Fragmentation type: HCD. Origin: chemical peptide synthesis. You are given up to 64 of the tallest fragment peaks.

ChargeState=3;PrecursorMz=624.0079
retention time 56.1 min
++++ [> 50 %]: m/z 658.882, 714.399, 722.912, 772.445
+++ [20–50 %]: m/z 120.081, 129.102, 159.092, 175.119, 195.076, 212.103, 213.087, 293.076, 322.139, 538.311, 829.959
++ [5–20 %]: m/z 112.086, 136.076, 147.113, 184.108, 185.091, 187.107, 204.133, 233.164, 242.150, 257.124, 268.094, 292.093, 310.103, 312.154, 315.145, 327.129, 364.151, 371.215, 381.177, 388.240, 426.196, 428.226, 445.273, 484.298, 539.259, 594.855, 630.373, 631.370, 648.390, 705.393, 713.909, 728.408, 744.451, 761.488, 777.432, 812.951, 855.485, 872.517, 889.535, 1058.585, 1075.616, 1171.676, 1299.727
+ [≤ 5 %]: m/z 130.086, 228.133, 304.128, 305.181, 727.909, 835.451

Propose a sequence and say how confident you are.
NPDVQGALWQIFLGRR (99%)

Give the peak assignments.
imm R-NH3	112.086
imm F	120.081
imm W	159.092
y1	175.119
a2	184.108
int. PD-CO	185.091
b2-NH3	195.076
b2	212.103
int. PD	213.087
int. VQ	228.133
int. QI	242.150
int. QGA	257.124
b3-NH3	310.103
int. PDV	312.154
int. WQ	315.145
b3	327.129
y3-NH3	371.215
y3	388.240
b4	426.196
int. LWQ	428.226
y7²⁺	445.273
y4-NH3	484.298
y8²⁺	538.311
y9²⁺	594.855
y10²⁺	630.373
y5-NH3	631.370
y5	648.390
y11²⁺	658.882
y12-NH3²⁺	714.399
y12²⁺	722.912
y6-NH3	744.451
y13²⁺	772.445
y14²⁺	829.959
y7-NH3	872.517
y7	889.535
y8-NH3	1058.585
y8	1075.616
y9-NH3	1171.676
y11-NH3	1299.727

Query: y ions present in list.
y1, y3, y5, y7, y8, y9, y10, y11, y12, y13 and y14.

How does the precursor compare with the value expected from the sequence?
The theoretical m/z is 624.0076, which gives an error of +0.5 ppm.

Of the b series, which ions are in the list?
b2, b3 and b4.